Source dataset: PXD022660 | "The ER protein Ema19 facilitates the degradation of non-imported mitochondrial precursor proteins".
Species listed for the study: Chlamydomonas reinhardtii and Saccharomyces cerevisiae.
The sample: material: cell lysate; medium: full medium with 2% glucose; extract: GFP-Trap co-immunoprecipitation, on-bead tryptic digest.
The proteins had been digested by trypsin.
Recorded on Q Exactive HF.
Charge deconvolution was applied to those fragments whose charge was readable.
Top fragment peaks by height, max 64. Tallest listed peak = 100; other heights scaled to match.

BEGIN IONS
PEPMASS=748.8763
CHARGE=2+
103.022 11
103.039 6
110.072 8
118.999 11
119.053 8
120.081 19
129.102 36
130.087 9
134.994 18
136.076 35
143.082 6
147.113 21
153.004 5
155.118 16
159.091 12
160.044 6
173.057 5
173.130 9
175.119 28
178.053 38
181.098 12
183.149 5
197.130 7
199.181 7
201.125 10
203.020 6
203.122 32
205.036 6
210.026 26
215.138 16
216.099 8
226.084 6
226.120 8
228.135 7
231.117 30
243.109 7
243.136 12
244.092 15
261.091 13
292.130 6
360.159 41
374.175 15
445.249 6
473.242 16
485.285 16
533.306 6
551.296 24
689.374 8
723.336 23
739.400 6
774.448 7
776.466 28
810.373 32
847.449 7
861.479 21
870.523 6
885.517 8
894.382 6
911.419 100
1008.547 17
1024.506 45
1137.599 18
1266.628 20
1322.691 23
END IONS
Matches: {"VMELITSGDVYNR": "99%"}
Mods: none
Chemical formula: C64H105N17O22S
Calculated mass: 1495.7341 Da
Precursor error: +2.6 ppm
Cleavages seen: 8 of 12
Protein's organism: Saccharomyces cerevisiae
Measured neutral mass: 1495.738 Da
Stretches of unproven order: V1-M2, G8-D9, V10-N12
Labelled peaks:
| m/z | ion |
|---|---|
| 136.076 | immonium Y |
| 173.057 | GD internal |
| 175.119 | y1 |
| 197.130 | IT-H2O internal |
| 203.122 | a2 |
| 215.138 | IT internal |
| 231.117 | b2 |
| 243.136 | EL internal |
| 261.091 | ME internal |
| 360.159 | b3 |
| 374.175 | MEL internal |
| 445.249 | a4 |
| 473.242 | b4 |
| 551.296 | y4 |
| 723.336 | y6 |
| 810.373 | y7 |
| 894.382 | y8-NH3 |
| 911.419 | y8 |
| 1024.506 | y9 |
| 1137.599 | y10 |
| 1266.628 | y11 |